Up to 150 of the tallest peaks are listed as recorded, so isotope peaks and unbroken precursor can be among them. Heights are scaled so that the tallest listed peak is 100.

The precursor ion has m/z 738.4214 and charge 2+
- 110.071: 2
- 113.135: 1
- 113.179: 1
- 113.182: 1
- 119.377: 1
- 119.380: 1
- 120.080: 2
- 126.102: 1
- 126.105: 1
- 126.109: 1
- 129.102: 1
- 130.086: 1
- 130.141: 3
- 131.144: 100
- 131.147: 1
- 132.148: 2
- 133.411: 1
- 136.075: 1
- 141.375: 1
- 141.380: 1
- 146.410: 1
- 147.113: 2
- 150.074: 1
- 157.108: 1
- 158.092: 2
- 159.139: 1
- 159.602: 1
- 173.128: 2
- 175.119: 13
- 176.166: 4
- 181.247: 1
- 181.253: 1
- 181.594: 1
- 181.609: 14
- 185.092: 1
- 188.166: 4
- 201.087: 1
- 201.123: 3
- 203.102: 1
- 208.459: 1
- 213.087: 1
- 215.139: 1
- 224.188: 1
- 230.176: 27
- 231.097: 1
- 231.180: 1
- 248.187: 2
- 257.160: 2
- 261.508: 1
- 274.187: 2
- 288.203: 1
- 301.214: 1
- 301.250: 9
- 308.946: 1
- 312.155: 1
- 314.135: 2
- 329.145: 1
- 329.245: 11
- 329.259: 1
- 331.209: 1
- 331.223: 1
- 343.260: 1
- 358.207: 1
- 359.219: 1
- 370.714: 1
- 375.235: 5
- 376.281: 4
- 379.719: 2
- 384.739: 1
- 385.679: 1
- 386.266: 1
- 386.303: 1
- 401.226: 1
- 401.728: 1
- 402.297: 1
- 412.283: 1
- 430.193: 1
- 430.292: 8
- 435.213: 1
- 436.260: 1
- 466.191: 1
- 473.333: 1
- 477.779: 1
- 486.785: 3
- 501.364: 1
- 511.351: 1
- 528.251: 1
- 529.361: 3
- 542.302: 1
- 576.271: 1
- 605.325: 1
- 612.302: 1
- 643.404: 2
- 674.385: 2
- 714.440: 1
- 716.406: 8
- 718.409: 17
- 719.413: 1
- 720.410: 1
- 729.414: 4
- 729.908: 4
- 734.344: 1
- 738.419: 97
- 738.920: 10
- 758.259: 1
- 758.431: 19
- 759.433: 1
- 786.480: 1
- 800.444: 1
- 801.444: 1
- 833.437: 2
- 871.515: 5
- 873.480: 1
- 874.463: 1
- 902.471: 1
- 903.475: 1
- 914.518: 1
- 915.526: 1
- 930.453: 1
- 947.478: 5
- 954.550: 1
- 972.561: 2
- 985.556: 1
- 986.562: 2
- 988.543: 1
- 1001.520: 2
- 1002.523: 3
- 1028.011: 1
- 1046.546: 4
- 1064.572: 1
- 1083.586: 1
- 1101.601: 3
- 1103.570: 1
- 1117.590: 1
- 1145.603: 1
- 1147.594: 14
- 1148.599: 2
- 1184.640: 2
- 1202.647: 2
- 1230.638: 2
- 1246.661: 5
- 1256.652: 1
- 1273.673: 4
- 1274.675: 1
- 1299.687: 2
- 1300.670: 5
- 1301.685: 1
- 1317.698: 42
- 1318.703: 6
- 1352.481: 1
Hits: {"[TMT6plex]-VTVNDITETVR": 0.99}
Modifications: a TMT 6/10/11-plex tag on the N-terminus | Calculated monoisotopic mass: 1474.8194 Da | Error: +6.0 ppm | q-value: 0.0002 | From protein: 2',3'-cyclic-nucleotide 2'-phosphodiesterase/3'-nucleotidase (cpdB, P08331) | Residues: 196-206 | Organism: Escherichia coli | Observed mass: 1474.828 Da | Order not fixed by the main ion series: none
Ions assigned: 130.141 [tag reporter] | 131.144 [tag reporter] | 131.147 [tag reporter] | 132.148 [tag reporter isotope] | 157.108 [y1-H2O] | 158.092 [y1-NH3] | 173.128 [int TV-CO] | 175.119 [y1] | 201.123 [int TV] | 203.102 [int TE-CO] | 213.087 [int TE-H2O] | 215.139 [int IT] | 231.097 [int TE] | 257.160 [y2-NH3] | 274.187 [y2] | 329.145 [int VND] | 358.207 [y3-NH3] | 375.235 [y3] | 402.297 [a2] | 412.283 [b2-H2O] | 430.193 [int TVND] | 430.292 [b2] | 501.364 [a3] | 511.351 [b3-H2O] | 529.361 [b3] | 605.325 [y5] | 643.404 [b4] | 718.409 [y6] | 719.413 [y6 isotope] | 720.410 [y6 2nd isotope] | 729.414 [parent-H2O(2+)] | 738.419 [parent(2+)] | 738.920 [parent(2+) isotope] | 758.431 [b5] | 759.433 [b5 isotope] | 833.437 [y7] | 871.515 [b6] | 930.453 [y8-NH3] | 947.478 [y8] | 954.550 [b7-H2O] | 972.561 [b7] | 1046.546 [y9] | 1083.586 [b8-H2O] | 1101.601 [b8] | 1147.594 [y10] | 1148.599 [y10 isotope] | 1184.640 [b9-H2O] | 1202.647 [b9]

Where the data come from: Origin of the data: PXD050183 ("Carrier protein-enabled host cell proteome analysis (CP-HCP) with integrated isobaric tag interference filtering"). Sample from Escherichia coli. The sample: strain: DH5-alpha; material: cell lysate digest; medium: LB broth. Proteins were proteolysed with trypsin. Which instrument and fragmentation? Orbitrap Fusion and HCD.